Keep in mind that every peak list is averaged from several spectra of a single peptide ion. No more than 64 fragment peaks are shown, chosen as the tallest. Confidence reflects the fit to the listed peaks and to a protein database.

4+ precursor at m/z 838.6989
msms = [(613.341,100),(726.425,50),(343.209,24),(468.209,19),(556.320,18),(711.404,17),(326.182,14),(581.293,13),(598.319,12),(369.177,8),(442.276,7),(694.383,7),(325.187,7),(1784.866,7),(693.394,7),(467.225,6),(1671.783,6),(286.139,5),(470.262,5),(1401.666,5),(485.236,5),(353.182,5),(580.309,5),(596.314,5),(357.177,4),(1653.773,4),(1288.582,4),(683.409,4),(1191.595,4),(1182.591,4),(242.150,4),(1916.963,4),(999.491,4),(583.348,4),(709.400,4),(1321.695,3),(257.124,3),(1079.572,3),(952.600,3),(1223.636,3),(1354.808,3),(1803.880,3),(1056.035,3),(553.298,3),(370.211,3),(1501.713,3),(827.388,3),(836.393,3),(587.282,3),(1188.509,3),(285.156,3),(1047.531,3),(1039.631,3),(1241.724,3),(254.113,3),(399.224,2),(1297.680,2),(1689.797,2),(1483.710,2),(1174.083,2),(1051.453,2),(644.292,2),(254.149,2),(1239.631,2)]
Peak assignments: int(AGI) (242.150); int(PVG) (254.149); b3 (257.124); int(LGN) (285.156); int(GID) (286.139); y3-NH3 (326.182); y3 (343.209); b4-NH3 (353.182); int(AGID) (357.177); int(PVGD) (369.177); b4 (370.211); int(GIDL) (399.224); y4 (442.276); b5-H2O (467.225); b5-NH3 (468.209); b5 (485.236); y5 (556.320); b6-H2O (580.309); b6-NH3 (581.293); int(PVGDFA) (587.282); y6-NH3 (596.314); b6 (598.319); y6 (613.341); a7 (683.409); b7-H2O (693.394); b7-NH3 (694.383); b7 (711.404); y7 (726.425); y9 (952.600); b18++ (999.491); y10 (1039.631); b19++ (1056.035); b11 (1079.572); b22-H2O++ (1191.595); y12 (1241.724); b13 (1297.680); y13 (1354.808)
Call: QAGIDLLPVGDFAWYDHVLTTSLLLGNVPAR
Probability correct: 99%
Modifications: none
Chemical formula: C155H239N39O44
Share of listed intensity explained: 80%
Residues whose order the peaks leave open: Q1-G3, P8-D11, F12-A13, W14-V18, P29-R31

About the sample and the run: The sample is from Escherichia coli. Frag. method: HCD.